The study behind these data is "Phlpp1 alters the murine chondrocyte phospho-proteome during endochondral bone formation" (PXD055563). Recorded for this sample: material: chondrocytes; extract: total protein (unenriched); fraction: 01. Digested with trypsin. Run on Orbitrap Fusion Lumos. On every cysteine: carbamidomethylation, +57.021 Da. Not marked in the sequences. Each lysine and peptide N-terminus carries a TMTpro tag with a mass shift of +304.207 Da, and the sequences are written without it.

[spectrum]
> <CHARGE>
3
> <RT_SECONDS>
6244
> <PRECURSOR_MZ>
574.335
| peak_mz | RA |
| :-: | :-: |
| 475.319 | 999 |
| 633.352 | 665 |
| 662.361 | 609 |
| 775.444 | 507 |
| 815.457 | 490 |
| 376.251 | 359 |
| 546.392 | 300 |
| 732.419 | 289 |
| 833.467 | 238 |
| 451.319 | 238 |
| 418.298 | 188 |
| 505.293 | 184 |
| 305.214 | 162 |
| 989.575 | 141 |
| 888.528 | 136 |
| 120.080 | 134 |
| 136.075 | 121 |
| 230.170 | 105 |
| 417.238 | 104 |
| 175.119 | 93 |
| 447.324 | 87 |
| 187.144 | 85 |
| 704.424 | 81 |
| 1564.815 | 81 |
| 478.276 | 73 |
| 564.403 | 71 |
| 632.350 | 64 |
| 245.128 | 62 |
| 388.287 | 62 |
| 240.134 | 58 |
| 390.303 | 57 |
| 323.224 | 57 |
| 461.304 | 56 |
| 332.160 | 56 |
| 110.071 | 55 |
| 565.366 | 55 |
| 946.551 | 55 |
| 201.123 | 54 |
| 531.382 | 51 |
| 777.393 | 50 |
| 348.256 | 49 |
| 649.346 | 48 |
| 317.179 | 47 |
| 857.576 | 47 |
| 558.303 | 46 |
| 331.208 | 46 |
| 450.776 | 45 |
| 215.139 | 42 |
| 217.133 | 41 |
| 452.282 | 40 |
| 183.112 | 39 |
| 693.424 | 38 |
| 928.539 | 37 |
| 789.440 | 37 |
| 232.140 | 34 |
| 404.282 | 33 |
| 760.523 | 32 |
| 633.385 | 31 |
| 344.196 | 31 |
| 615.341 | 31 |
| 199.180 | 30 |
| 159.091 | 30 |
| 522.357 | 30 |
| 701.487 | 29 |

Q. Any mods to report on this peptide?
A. No.

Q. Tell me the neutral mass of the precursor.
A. 1719.983 Da, i.e. (m/z − 1.00728) × 3.

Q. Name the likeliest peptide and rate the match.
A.
#1 AEAGVTLISPFVGR | 99%

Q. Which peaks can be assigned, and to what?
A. b4 633.352, y6 662.361, y7 775.444, b6-H2O 815.457, b1 376.251, b5 732.419, b6 833.467, b2 505.293, intact tag 305.214, y9 989.575, y8 888.528, F immonium 120.080, y1 175.119, int(TL-CO) 187.144, a5 704.424, y4 478.276, int(PF) 245.128, int(SPF) 332.160, b7 946.551, int(VT) 201.123, a1 348.256, y5-NH3 558.303, y3 331.208, int(TL) 215.139, int(PF-CO) 217.133, int(VT-H2O) 183.112, b7-H2O 928.539, y2 232.140, int(PFV) 344.196, b4-H2O 615.341